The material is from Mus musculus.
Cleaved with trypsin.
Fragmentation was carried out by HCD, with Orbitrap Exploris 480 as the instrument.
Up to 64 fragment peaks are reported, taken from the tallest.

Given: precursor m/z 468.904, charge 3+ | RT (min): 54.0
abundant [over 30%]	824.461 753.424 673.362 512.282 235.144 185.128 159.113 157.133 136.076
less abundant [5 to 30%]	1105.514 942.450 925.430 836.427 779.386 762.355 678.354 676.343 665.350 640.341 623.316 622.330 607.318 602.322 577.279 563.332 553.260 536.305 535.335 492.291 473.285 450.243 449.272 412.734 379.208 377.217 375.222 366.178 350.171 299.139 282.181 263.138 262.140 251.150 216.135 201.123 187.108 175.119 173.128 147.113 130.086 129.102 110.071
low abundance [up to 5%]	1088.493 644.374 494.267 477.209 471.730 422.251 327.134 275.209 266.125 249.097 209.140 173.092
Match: ISVYYNESSSKK
P(correct): 99%
Mods: none; Elemental formula: C62H97N15O22; Backbone bonds with an ion: 9 of 11; From protein: Tubulin beta-6 chain (Tubb6, Q922F4); Residues: 47-58; Species: Mus musculus; Stretches of unproven order: I1-S2
Annotated peaks: y_1+ = 147.113 | y_2+ = 275.209 | y_4+ = 449.272 | y_5+ = 536.305 | y_6+ = 665.350 | y_7+ = 779.386 | y_8+ = 942.450 | y_8++ = 471.730 | y_9+ = 1105.514 | y_9++ = 553.260 | b_2+ = 201.123 | y_1-H2O+ = 129.102 | y_1-NH3+ = 130.086 | y_4-H2O++ = 216.135 | y_7-NH3+ = 762.355 | y_8-NH3+ = 925.430 | y_9-NH3+ = 1088.493 | b_3-H2O+ = 282.181 | a_2+ = 173.128 | int. SVY = 350.171 | imm Y = 136.076
Likely also present: IAIQHLDK (2+, m/z 469.28): b_2+ = 185.128 | y_2+ = 262.140 | y_3+ = 375.222 | y_4+ = 512.282 | b_5+ = 563.332 | y_5+ = 640.341 | y_6+ = 753.424 | y_7+ = 824.461